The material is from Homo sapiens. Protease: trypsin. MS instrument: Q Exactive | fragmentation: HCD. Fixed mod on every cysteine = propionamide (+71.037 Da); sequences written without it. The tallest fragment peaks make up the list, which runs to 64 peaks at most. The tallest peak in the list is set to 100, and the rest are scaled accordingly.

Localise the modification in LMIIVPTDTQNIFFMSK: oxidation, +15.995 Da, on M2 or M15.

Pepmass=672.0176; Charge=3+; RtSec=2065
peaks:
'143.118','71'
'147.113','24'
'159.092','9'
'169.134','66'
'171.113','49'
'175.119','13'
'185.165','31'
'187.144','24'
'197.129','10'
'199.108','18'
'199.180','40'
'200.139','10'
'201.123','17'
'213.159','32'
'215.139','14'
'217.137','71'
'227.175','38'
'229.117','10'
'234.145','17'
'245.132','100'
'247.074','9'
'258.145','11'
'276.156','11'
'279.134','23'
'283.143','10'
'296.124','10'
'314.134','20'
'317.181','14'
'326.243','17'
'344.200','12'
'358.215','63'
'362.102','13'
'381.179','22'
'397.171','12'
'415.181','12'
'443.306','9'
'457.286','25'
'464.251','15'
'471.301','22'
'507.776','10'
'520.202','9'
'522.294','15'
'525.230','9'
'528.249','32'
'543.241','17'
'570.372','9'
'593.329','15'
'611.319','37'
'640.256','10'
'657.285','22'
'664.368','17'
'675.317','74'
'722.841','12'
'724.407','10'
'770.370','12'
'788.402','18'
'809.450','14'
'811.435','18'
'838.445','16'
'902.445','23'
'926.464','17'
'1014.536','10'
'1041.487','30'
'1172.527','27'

For b2+ at 245.132, b3+ at 358.215 and y5+ at 675.317, M15 gives a match and placement on M2 gives none. The location is M15: LMIIVPTDTQNIFFM[+15.9949]SK.

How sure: 99%
Assignments:
y1+: 147.11
a2+: 217.14
y2+: 234.15
b2+: 245.13
int(PTD-H2O): 296.12
int(PTD): 314.13
y3-CH4SO+: 317.18
int(IIV): 326.24
b3+: 358.22
y3+: 381.18
int(PTDT): 415.18
a4+: 443.31
int(MIIV): 457.29
y4-CH4SO+: 464.25
b4+: 471.30
y4+: 528.25
int(PTDTQ): 543.24
b5+: 570.37
y5-CH4SO+: 611.32
int(PTDTQN): 657.29
y5+: 675.32
y12++: 722.84
y6-CH4SO+: 724.41
y6+: 788.40
y7-CH4SO+: 838.45
y7+: 902.45